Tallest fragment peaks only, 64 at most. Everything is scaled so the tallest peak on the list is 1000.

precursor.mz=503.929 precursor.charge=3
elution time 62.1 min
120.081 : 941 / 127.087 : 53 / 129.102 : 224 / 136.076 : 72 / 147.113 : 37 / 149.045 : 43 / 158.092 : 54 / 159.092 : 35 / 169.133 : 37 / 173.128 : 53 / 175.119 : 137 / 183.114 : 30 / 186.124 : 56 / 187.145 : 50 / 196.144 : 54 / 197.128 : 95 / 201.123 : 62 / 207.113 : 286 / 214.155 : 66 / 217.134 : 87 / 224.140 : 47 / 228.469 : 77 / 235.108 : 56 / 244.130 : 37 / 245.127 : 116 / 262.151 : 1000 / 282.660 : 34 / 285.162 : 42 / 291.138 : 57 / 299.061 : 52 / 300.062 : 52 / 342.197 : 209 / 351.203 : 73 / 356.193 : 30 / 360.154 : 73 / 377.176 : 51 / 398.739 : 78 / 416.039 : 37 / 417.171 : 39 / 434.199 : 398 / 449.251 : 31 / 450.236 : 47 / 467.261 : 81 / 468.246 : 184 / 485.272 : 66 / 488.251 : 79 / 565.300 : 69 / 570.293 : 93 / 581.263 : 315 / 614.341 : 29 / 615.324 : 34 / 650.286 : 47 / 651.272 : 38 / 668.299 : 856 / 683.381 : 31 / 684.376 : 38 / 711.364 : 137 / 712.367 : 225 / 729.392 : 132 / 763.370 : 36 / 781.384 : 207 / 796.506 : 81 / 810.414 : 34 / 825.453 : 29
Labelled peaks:
175.119: y1
262.151: y2
377.176: y3
434.199: y4
581.263: y5
291.138: y5++
668.299: y6
781.384: y7
485.272: b4
729.392: b6
158.092: y1-NH3
245.127: y2-NH3
360.154: y3-NH3
417.171: y4-NH3
650.286: y6-H2O
651.272: y6-NH3
763.370: y7-H2O
224.140: b2-H2O
467.261: b4-H2O
468.246: b4-NH3
565.300: b5-NH3
282.660: b5-H2O++
712.367: b6-NH3
356.193: b6-H2O++
825.453: b7-NH3
214.155: a2
173.128: internal-LS-CO
183.114: internal-LS-H2O
201.123: internal-LS
207.113: internal-SF-CO
235.108: internal-SF
244.130: internal-KD
488.251: internal-KDPF
120.081: imm F
Proposed sequence: QLKDPFLSFGDSR (confidence 99%)
Modifications: none
Calculated mass: 1508.7623 Da
Intensity explained: 75%
Protein: BCL11 transcription factor A (BCL11A, Q9H165)
Order not fixed by the main ion series: Q1-D4, P5-F6

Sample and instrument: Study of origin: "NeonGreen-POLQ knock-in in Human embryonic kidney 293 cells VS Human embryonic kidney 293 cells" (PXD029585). The sample originates from Homo sapiens. The sample: strain: HEK-293T; material: nuclear extract; extract: mNeonGreen-Trap immunoprecipitation. Proteolysis: trypsin. These are HCD spectra acquired on Orbitrap Exploris 480.